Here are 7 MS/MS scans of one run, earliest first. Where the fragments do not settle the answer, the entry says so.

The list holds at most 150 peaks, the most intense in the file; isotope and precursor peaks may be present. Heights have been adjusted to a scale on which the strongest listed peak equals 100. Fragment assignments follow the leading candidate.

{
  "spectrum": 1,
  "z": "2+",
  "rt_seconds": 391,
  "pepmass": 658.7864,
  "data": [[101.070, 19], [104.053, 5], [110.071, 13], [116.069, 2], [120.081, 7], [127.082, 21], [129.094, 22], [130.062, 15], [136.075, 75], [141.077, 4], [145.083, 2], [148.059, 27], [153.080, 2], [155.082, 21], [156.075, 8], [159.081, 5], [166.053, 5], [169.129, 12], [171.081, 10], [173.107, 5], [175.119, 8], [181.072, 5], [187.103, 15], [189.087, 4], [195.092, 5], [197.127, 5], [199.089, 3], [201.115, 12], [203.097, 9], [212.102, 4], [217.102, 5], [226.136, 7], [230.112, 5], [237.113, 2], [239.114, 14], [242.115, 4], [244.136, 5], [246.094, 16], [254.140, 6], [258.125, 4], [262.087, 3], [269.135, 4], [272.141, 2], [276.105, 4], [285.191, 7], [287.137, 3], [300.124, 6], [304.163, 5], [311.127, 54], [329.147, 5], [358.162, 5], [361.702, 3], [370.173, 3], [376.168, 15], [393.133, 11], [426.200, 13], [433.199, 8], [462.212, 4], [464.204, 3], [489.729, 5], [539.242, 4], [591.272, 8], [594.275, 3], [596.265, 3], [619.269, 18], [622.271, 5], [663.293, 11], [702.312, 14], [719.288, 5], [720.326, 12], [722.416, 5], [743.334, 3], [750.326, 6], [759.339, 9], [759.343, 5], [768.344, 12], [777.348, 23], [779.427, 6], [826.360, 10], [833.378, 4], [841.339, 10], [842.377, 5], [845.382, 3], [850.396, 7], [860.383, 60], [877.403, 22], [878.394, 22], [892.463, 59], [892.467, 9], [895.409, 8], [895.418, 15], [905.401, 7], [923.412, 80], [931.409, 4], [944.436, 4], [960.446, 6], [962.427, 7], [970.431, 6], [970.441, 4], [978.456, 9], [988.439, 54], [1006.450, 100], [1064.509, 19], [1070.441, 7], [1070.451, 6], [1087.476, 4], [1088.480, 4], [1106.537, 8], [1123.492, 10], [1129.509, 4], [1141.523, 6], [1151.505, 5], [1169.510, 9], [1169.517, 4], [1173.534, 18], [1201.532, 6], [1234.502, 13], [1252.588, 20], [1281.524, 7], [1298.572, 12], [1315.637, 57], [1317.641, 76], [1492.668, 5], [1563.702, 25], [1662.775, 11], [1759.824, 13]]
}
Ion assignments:
| m/z | ion |
|---|---|
| 175.119 | y1 +R |
| 304.163 | y2 +E |
| 433.199 | y3 +E |
| 663.293 | y5 +TE |
| 826.360 | y6 +Y |
| 923.412 | y7 +P |
| 462.212 | y7++ |
| 1070.441 | y8 +M[Oxidation] |
| 287.137 | y2-NH3 |
| 905.401 | y7-H2O |
| 1006.450 | y8-CH4SO |
| 104.053 | M immonium |
| 136.075 | Y immonium |
Best candidate: KDM[Oxidation]PYTEEER selected as M+3 0.75

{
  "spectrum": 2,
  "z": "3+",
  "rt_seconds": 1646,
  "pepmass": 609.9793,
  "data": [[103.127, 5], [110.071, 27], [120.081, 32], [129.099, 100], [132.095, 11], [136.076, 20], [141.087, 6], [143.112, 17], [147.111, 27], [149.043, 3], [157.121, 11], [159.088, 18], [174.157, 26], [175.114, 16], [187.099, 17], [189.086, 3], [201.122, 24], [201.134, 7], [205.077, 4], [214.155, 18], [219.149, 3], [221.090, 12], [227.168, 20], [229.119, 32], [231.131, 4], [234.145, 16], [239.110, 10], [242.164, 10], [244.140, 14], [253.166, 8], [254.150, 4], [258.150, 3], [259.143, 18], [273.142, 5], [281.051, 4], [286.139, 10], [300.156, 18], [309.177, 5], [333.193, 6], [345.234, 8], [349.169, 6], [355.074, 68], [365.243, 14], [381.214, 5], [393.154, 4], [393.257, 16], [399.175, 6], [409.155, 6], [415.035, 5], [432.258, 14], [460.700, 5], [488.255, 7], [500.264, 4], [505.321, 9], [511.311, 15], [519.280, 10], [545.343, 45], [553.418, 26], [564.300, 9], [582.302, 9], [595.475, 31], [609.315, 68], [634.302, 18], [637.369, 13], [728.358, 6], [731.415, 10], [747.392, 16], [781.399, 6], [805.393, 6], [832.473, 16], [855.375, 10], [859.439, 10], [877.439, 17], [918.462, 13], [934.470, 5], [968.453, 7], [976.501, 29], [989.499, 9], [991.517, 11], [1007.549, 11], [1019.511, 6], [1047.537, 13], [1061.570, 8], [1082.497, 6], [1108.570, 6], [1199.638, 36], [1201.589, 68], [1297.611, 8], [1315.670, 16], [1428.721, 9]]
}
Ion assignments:
| m/z | ion |
|---|---|
| 147.111 | y1 +K |
| 234.145 | y2 +S |
| 781.399 | y7 |
| 918.462 | y8 +H |
| 989.499 | y9 +A |
| 1201.589 | y11 +PD |
| 1428.721 | y13 +LN |
| 229.119 | b2 +LD |
| 300.156 | b3 +A |
| 1297.611 | y12-H2O |
| 381.214 | b4-H2O |
| 201.122 | a2 |
| 286.139 | int(DAV) |
| 110.071 | H immonium |
| 136.076 | Y immonium |
Best candidate: LDAVLNPDAHEYAAISK selected as M+1 0.95

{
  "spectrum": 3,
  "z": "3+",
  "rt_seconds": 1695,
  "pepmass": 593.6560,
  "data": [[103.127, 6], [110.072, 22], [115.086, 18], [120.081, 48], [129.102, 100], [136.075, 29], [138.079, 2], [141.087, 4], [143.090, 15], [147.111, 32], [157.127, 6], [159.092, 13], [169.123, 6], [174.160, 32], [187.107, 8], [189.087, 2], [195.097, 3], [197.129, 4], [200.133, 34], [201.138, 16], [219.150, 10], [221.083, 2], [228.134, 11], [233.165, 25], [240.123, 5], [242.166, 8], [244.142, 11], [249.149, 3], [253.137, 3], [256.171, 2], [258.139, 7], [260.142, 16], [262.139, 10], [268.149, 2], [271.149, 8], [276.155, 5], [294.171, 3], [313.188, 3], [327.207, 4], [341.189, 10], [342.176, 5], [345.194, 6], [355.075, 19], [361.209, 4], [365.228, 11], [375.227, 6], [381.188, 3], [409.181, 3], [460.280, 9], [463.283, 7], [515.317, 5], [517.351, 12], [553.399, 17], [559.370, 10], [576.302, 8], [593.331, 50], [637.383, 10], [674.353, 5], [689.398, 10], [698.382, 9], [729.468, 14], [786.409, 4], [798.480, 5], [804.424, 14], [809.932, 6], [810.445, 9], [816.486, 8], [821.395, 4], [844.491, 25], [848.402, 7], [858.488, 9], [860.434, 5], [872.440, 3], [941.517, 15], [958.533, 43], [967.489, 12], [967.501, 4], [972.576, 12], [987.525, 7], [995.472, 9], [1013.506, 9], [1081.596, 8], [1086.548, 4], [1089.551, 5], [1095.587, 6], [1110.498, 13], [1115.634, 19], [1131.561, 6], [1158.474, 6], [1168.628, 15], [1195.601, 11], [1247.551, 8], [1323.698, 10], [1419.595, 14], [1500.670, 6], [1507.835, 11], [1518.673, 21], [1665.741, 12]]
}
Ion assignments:
| m/z | ion |
|---|---|
| 147.111 | y1 +K |
| 276.155 | y2 +E |
| 375.227 | y3 +V |
| 689.398 | y5 +WK |
| 804.424 | y6 +D |
| 967.489 | y7 +Y |
| 1195.601 | y9 +DI |
| 1323.698 | y10 +K |
| 342.176 | b4 |
| 698.382 | b7 +LKD |
| 1089.551 | b10 +IYD |
| 129.102 | y1-H2O |
| 786.409 | y6-H2O |
| 809.932 | y13-NH3++ |
| 115.086 | a2 |
| 136.075 | Y immonium |
| 159.092 | W immonium |
Best candidate: AAQALKDIYDWKVEK selected as M+1 0.99

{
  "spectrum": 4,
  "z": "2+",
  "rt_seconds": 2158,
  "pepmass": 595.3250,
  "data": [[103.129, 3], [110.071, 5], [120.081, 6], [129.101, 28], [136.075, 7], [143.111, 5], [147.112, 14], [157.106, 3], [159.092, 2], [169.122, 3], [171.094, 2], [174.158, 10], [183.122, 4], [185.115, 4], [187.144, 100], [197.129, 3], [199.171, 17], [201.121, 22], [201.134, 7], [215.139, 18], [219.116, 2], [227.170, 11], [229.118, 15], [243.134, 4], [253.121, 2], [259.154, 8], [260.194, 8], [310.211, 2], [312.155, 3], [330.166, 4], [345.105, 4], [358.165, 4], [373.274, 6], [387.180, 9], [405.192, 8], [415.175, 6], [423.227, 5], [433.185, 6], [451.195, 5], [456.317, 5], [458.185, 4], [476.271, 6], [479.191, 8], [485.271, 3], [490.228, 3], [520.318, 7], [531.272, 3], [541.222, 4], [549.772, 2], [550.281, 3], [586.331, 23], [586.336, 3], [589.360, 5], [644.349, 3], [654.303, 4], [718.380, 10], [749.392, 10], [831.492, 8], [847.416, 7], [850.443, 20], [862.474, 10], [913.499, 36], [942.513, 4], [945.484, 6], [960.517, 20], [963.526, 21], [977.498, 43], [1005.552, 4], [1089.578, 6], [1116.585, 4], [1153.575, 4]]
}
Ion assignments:
| m/z | ion |
|---|---|
| 147.112 | y1 +K |
| 260.194 | y2 +L |
| 476.271 | y4 +SE |
| 589.360 | y5 +L |
| 831.492 | y7 +LE |
| 960.517 | y8 +E |
| 1089.578 | y9 +E |
| 229.118 | b2 +VE |
| 358.165 | b3 +E |
| 129.101 | y1-H2O |
| 942.513 | y8-H2O |
| 201.121 | a2 |
| 330.166 | a3 |
Best candidate: VEELELSELK selected as M+1 0.99

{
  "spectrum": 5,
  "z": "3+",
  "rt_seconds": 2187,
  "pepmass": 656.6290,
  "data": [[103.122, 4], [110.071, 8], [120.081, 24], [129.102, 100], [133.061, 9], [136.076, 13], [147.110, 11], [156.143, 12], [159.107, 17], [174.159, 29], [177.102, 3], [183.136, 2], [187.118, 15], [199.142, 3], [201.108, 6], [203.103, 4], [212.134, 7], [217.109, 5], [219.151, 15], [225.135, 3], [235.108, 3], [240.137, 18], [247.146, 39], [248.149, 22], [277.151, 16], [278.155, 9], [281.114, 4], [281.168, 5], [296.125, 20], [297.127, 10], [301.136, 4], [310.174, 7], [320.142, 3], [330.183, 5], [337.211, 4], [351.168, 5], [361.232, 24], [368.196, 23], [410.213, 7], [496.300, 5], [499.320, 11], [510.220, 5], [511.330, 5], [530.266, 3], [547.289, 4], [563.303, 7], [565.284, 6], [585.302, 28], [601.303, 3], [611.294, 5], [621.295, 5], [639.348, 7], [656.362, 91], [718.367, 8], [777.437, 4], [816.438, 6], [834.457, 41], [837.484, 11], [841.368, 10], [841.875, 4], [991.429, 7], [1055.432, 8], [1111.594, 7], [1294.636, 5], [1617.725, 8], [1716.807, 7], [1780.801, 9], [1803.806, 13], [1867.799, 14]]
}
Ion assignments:
| m/z | ion |
|---|---|
| 510.220 | y4 |
| 1055.432 | y9 |
| 841.368 | y14++ |
| 1780.801 | y15 +V |
| 1867.799 | y16 +S |
| 547.289 | b5 |
| 129.102 | y1-H2O |
| 991.429 | y9-CH4SO |
| 1803.806 | y16-CH4SO |
| 530.266 | b5-NH3 |
| 110.071 | H immonium |
| 120.081 | F immonium |
| 841.875 | y14++ M+1 |
Best candidate: VSVNFDHIDLSDDEM[Oxidation]SK selected as M+1 0.70

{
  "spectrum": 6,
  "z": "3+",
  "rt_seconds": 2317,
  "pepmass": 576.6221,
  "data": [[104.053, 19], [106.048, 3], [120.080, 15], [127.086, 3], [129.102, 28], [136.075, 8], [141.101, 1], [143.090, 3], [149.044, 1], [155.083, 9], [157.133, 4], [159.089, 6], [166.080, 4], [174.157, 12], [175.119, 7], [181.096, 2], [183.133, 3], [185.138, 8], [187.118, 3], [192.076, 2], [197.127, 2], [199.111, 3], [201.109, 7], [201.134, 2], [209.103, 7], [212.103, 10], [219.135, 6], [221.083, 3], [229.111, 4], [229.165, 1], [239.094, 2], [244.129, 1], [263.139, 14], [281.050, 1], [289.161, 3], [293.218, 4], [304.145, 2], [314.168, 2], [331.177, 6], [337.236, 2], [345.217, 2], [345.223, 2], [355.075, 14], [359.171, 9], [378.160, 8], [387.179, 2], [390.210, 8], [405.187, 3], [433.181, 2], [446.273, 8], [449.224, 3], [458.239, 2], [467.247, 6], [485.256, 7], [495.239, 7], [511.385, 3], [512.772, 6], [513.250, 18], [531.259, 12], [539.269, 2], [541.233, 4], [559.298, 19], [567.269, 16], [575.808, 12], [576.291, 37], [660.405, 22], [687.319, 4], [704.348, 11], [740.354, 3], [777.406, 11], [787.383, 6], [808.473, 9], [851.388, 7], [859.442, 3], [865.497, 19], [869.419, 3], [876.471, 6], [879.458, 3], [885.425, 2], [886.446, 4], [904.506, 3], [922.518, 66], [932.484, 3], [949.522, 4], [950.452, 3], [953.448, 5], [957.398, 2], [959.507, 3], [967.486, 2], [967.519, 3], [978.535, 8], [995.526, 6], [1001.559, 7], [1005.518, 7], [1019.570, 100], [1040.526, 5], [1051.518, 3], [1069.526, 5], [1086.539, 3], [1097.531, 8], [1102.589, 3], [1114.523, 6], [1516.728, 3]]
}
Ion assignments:
| m/z | ion |
|---|---|
| 175.119 | y1 +R |
| 289.161 | y3 +GG |
| 390.210 | y4 +T |
| 704.348 | y6 +QW |
| 851.388 | y7 +M[Oxidation] |
| 950.452 | y8 +V |
| 209.103 | b2 +AH |
| 567.269 | b5 +PNF |
| 777.406 | b7 +PI |
| 876.471 | b8 +V |
| 687.319 | y6-NH3 |
| 787.383 | y7-CH4SO |
| 859.442 | b8-NH3 |
| 959.507 | b9-CH4SO |
| 539.269 | a5 |
| 576.291 | precursor+++ |
| 104.053 | M immonium |
| 120.080 | F immonium |
| 159.089 | W immonium |
Best candidate: AHPNFPIVM[Oxidation]QWTGGR selected as M+1 0.95

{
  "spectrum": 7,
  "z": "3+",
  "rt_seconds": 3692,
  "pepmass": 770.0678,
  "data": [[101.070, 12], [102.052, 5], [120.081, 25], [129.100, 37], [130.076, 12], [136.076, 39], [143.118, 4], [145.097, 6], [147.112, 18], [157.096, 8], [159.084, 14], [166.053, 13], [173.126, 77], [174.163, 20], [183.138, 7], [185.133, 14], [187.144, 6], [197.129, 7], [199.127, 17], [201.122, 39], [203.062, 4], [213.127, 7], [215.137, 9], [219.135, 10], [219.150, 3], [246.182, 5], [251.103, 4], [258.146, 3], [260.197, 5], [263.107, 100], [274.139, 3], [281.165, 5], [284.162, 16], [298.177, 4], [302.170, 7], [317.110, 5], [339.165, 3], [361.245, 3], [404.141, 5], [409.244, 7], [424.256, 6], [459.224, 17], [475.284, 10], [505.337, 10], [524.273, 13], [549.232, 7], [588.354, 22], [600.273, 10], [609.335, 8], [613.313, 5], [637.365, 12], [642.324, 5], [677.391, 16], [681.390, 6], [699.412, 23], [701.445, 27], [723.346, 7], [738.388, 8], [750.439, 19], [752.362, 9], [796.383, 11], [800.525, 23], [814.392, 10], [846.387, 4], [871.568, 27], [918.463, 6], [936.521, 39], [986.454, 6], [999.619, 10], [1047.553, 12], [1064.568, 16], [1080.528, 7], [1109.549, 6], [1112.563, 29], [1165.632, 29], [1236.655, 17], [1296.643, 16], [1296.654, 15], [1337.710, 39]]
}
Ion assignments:
| m/z | ion |
|---|---|
| 147.112 | y1 +K |
| 260.197 | y2 +I |
| 361.245 | y3 +T |
| 475.284 | y4 +N |
| 701.445 | y6 +II |
| 800.525 | y7 +V |
| 871.568 | y8 +A |
| 999.619 | y9 +Q |
| 317.110 | b3 +SDN |
| 404.141 | b4 +S |
| 600.273 | b6 +PV |
| 814.392 | b8 +TI |
| 986.454 | b10 +GD |
| 738.388 | y14-NH3++ |
| 796.383 | b8-H2O |
| 101.070 | Q immonium |
| 136.076 | Y immonium |
Best candidate: SDNSPVTIGDYSAQAVIINTIK selected as M+2 0.99

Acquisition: The enzyme used for digestion was trypsin.